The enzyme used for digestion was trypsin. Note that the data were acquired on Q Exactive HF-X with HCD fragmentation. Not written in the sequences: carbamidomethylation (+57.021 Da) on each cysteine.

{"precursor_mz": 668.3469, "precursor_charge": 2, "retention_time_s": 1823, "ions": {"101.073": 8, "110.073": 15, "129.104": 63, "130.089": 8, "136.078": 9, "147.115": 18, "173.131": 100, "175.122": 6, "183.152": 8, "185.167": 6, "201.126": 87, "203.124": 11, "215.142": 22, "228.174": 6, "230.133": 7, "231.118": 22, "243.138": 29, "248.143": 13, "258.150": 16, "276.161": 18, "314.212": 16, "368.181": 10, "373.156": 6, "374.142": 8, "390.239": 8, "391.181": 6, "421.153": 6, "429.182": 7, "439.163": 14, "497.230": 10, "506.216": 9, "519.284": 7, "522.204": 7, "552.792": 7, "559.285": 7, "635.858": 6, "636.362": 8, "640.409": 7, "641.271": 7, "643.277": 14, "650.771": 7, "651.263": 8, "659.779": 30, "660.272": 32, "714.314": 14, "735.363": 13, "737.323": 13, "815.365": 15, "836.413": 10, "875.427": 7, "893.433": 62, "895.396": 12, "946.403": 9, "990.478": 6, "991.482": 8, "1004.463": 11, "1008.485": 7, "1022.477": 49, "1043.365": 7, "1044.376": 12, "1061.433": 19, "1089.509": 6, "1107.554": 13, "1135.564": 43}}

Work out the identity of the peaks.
{"y(1) +K": 147.115, "y(4) +ATA": 390.239, "y(5) +E": 519.284, "y(7) +TD": 735.363, "y(7)(2+)": 368.181, "y(8) +T": 836.413, "y(9) +G": 893.433, "y(10) +E": 1022.477, "y(11) +I": 1135.564, "b(2) +TV": 201.126, "b(3) +I": 314.212, "y(1)-H2O": 129.104, "y(1)-NH3": 130.089, "y(9)-H2O": 875.427, "y(10)-H2O": 1004.463, "y(11)-H2O(2+)": 559.285, "a(2)": 173.131, "IE-CO internal": 215.142, "IE internal": 243.138}

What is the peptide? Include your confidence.
TVIEGTTDEATAK 0.99

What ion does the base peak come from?
m/z: 173.131 | Ion: a(2) | Description: the first 2 residues (TV), charge 1+, minus CO